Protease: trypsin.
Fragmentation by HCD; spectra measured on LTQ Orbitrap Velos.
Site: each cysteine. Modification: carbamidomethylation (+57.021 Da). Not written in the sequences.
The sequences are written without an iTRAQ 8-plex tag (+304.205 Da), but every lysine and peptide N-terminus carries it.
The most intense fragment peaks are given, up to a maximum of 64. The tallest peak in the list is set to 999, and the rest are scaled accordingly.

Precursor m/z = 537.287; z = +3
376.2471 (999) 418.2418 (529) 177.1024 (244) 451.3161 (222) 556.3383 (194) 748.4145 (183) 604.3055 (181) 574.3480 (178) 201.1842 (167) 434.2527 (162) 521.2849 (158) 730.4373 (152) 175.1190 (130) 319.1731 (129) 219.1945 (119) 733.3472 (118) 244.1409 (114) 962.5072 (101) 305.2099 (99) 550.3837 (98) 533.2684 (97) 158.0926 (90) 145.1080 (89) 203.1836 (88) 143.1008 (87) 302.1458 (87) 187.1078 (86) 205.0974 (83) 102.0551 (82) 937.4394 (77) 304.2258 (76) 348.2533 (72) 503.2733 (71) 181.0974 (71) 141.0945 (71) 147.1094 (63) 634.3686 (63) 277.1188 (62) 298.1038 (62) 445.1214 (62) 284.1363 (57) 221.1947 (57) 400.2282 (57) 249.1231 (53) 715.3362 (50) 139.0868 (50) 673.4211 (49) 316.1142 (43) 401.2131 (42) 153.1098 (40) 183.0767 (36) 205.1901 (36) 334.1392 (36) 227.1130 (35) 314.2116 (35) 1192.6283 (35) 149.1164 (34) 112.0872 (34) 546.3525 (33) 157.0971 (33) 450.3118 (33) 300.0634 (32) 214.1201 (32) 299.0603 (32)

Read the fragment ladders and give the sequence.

The neutral mass calculated from the precursor m/z 537.287 and charge 3+ is 1608.839 Da.

y ions: C-terminus first, starting mass water plus a proton (19.018):
y1 175.1190: +156.1012 = R
y3 319.1731: +144.0541 = perhaps G + S (order unknown)
y4 418.2418: +99.0687 = V
y5 533.2684: +115.0266 = D
y6 604.3055: +71.0371 = A
y7 733.3472: +129.0417 = E
y9 937.4394: +204.0922 = perhaps F + G (order unknown)
Interval from the last y ion to the full peptide (MH+): 672.41 = a gap that this step does not resolve

b series, N-terminal end first, starting from the mass of a proton (1.007):
b1 376.2471: +375.2398 = A with the terminal +304.21
b3 574.3480: +198.1009 = perhaps P + T (order unknown)
b4 673.4211: +99.0731 = V
b5 730.4373: +57.0162 = G

Across the two ladders, b 730.4373 to the complement of y 733.3472: 147.07 = F

So far the sequence reads A[198.1009]VGFEADV[144.0541]R, with masses in place of the unread parts.

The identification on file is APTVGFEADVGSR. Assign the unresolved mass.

PT accounts for the 198.1009 gap (calc. 198.100).
GS accounts for the 144.0541 gap (calc. 144.053).
Total: 1608.841 Da calculated, 1608.839 Da from the precursor.

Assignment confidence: high, 99%
Fragment assignments:
m/z 102.06: immonium E
m/z 112.09: immonium R-NH3
m/z 157.10: internal VG
m/z 158.09: y1-NH3
m/z 175.12: y1
m/z 177.10: internal GF-CO
m/z 205.10: internal GF
m/z 244.14: y2-H2O
m/z 249.12: internal FE-CO
m/z 277.12: internal FE
m/z 298.10: internal EAD-H2O
m/z 302.15: y3-NH3
m/z 305.21: whole tag
m/z 316.11: internal EAD
m/z 319.17: y3
m/z 334.14: internal GFE
m/z 348.25: a1
m/z 376.25: b1
m/z 400.23: y4-H2O
m/z 401.21: y4-NH3
m/z 418.24: y4
m/z 533.27: y5
m/z 546.35: a3
m/z 556.34: b3-H2O
m/z 574.35: b3
m/z 604.31: y6
m/z 673.42: b4
m/z 715.34: y7-H2O
m/z 730.44: b5
m/z 733.35: y7
m/z 937.44: y9